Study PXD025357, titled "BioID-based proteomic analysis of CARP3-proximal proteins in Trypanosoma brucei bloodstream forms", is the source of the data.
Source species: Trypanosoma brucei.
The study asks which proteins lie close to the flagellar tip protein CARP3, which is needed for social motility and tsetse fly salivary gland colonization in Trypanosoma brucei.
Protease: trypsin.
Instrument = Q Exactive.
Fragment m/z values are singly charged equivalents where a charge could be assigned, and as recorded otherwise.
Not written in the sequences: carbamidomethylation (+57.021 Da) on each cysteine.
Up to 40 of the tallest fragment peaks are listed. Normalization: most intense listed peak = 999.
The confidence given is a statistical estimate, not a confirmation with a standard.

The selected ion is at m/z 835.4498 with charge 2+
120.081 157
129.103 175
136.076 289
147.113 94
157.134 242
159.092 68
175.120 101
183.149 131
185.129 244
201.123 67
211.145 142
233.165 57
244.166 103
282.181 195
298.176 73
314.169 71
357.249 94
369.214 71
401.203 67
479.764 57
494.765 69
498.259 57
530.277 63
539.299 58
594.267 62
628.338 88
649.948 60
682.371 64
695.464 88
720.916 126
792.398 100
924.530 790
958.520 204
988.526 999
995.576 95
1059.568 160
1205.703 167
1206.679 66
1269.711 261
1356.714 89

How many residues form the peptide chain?
The peptide is 16 residues long.

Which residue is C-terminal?
It is arginine (R).

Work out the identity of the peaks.
y1 +R: 175.120
y5: 594.267
y7 +VV: 792.398
y9 +PV: 988.526
y9++: 494.765
y10 +A: 1059.568
y10++: 530.277
y12 +PL: 1269.711
y13 +S: 1356.714
b2 +AL: 185.129
b3 +E: 314.169
b4 +S: 401.203
b5 +P: 498.259
b7 +LA: 682.371
y9-CH4SO: 924.530
y12-CH4SO: 1205.703
a2: 157.134
int PL-CO: 183.149
int PL: 211.145
int PLA: 282.181
int SPL: 298.176
int SPLA: 369.214

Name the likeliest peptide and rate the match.
ALESPLAPVVVM(+15.99)ASNR 0.99

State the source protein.
RuvB-like helicase (Tb04.29M18.640, Q583J3), residues 316 to 331.